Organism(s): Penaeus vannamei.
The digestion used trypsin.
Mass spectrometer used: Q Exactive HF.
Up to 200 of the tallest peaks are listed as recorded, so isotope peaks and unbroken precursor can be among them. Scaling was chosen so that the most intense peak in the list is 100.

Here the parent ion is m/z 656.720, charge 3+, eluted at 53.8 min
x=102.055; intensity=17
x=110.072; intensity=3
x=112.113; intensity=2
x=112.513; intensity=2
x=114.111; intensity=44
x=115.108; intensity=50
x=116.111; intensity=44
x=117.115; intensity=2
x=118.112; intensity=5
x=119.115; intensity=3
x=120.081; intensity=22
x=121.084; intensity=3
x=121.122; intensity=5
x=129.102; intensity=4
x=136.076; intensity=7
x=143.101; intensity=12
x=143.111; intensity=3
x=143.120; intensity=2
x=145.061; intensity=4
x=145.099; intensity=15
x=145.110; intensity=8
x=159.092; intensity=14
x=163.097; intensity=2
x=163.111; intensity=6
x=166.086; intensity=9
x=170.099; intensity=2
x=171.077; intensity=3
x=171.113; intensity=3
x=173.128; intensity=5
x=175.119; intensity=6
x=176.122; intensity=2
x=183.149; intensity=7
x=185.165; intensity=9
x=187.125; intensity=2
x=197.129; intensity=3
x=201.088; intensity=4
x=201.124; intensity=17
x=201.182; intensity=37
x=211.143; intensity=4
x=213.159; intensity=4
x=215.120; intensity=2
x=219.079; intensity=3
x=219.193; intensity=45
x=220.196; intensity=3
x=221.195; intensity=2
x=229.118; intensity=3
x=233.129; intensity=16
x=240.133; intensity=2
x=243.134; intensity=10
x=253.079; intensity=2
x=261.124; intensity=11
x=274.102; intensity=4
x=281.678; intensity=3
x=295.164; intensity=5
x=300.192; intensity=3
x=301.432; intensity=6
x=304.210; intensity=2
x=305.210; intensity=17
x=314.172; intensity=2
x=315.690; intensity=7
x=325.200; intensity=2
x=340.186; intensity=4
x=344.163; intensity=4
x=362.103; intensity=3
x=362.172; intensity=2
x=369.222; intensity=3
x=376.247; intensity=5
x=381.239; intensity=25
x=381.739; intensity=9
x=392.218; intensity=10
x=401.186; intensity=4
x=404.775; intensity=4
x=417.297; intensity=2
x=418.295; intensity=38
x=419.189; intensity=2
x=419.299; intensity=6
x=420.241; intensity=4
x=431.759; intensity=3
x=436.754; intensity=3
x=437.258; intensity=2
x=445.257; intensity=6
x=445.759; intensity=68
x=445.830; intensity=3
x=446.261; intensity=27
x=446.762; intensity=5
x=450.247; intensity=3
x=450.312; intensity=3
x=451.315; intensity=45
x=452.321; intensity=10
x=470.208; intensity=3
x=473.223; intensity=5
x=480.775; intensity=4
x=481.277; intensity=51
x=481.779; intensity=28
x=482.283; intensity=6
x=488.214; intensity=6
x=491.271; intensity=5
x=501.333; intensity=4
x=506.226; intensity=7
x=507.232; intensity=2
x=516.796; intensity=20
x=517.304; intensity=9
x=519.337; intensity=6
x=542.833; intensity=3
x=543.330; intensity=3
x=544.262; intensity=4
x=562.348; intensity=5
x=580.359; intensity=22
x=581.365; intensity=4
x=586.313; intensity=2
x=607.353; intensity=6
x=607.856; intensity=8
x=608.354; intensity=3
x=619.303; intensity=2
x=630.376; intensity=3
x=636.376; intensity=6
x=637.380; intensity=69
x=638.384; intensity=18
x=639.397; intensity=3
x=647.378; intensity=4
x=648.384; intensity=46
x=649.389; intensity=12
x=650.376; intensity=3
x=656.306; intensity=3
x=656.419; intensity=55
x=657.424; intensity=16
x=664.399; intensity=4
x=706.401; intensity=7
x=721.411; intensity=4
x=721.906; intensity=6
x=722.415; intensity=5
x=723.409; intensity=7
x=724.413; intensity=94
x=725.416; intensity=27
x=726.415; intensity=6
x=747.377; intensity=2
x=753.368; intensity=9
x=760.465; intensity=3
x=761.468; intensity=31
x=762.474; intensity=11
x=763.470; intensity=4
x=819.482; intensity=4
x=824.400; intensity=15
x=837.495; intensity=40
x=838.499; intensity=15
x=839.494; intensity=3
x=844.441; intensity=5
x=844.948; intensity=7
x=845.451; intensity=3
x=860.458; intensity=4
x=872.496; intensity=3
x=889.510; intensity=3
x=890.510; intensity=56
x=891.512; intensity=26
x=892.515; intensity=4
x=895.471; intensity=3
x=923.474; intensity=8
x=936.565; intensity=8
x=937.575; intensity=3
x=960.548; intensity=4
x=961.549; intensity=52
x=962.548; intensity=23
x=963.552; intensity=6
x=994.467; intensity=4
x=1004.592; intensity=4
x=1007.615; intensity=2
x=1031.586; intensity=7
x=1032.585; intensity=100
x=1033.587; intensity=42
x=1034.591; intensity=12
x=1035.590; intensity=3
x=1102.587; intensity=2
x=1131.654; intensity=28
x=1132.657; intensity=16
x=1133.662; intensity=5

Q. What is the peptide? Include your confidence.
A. [iTRAQ8plex]-ITELEAAVISGEK[iTRAQ8plex], probability 0.99

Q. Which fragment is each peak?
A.
m/z 102.055: immonium E
m/z 114.111: reporter
m/z 115.108: reporter
m/z 116.111: reporter
m/z 117.115: reporter
m/z 118.112: reporter
m/z 119.115: reporter
m/z 121.122: reporter
m/z 145.061: internal-SG
m/z 171.113: internal-AV
m/z 173.128: internal-IS-CO
m/z 185.165: internal-VI-CO
m/z 201.088: internal-EA
m/z 201.124: internal-IS
m/z 213.159: internal-VI
m/z 243.134: internal-EL
m/z 274.102: internal-SGE
m/z 281.678: y2-H2O(2+)
m/z 300.192: internal-VIS
m/z 305.210: cleaved tag
m/z 314.172: internal-LEA
m/z 418.295: b1
m/z 419.299: b1 iso1
m/z 451.315: y1
m/z 452.321: y1 iso1
m/z 473.223: internal-TELE
m/z 501.333: b2-H2O
m/z 519.337: b2
m/z 562.348: y2-H2O
m/z 580.359: y2
m/z 581.365: y2 iso1
m/z 630.376: b3-H2O
m/z 637.380: y3
m/z 638.384: y3 iso1
m/z 648.384: b3
m/z 649.389: b3 iso1
m/z 706.401: y4-H2O
m/z 724.413: y4
m/z 725.416: y4 iso1
m/z 726.415: y4 iso2
m/z 761.468: b4
m/z 762.474: b4 iso1
m/z 819.482: y5-H2O
m/z 837.495: y5
m/z 838.499: y5 iso1
m/z 872.496: b5-H2O
m/z 890.510: b5
m/z 891.512: b5 iso1
m/z 892.515: b5 iso2
m/z 936.565: y6
m/z 937.575: y6 iso1
m/z 961.549: b6
m/z 962.548: b6 iso1
m/z 963.552: b6 iso2
m/z 1004.592: a7
m/z 1032.585: b7
m/z 1033.587: b7 iso1
m/z 1034.591: b7 iso2
m/z 1035.590: b7 iso3
m/z 1131.654: b8
m/z 1132.657: b8 iso1
m/z 1133.662: b8 iso2

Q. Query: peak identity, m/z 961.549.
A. The signal at m/z 961.549 corresponds to b6, namely the first 6 residues (ITELEA), charge 1+.

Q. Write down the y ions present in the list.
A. y1, y2, y3, y4, y5 and y6.